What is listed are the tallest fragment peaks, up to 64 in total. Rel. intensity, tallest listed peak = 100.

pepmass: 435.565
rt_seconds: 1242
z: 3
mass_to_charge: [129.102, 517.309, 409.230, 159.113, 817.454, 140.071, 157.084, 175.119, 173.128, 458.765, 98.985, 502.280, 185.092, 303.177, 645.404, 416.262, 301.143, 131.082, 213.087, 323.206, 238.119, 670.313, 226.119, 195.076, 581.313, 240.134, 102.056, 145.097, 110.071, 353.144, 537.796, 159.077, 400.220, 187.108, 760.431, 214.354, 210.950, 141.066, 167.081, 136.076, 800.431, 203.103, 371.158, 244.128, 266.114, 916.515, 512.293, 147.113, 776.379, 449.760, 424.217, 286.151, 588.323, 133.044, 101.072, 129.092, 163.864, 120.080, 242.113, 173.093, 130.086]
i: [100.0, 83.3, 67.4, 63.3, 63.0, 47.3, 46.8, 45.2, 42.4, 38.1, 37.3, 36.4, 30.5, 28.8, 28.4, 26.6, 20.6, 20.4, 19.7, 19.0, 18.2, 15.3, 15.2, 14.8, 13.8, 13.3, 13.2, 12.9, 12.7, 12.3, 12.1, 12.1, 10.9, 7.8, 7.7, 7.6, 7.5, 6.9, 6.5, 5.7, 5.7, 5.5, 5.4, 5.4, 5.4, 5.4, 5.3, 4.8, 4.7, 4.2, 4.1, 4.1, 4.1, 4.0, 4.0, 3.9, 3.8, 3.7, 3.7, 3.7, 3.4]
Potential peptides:
1. ETASVGDKTIQR [very high, 99%]
PTMs: none; Molecular formula: C53H93N17O21; Calculated monoisotopic mass: 1303.6732 Da; Intensity explained: 57%; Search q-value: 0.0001; Observed mass: 1303.673 Da; Order not fixed by the main ion series: none
Peaks accounted for:
  175.12 y1 +R
  303.18 y2 +Q
  416.26 y3 +I
  517.31 y4 +T
  645.40 y5 +K
  323.21 y5 2+
  760.43 y6 +D
  817.45 y7 +G
  409.23 y7 2+
  916.52 y8 +V
  458.77 y8 2+
  502.28 y9 2+ +S
  537.80 y10 2+ +A
  588.32 y11 2+ +T
  286.15 y2-NH3
  800.43 y7-NH3
  449.76 y8-H2O 2+
  213.09 b2-H2O
  371.16 b4-H2O
  102.06 a1
  203.10 a2
  131.08 int AS-CO
  141.07 int AS-H2O
  145.10 int TA-CO
  159.08 int AS
  159.11 int SV-CO
  173.09 int TA
  187.11 int SV
  244.13 int DK
  400.22 int VGDK
  101.07 immonium Q

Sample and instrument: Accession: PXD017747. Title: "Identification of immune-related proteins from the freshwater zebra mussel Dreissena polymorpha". The sample is from Dreissena polymorpha. The sample was digested using trypsin. What were the spectra measured on? Q Exactive HF.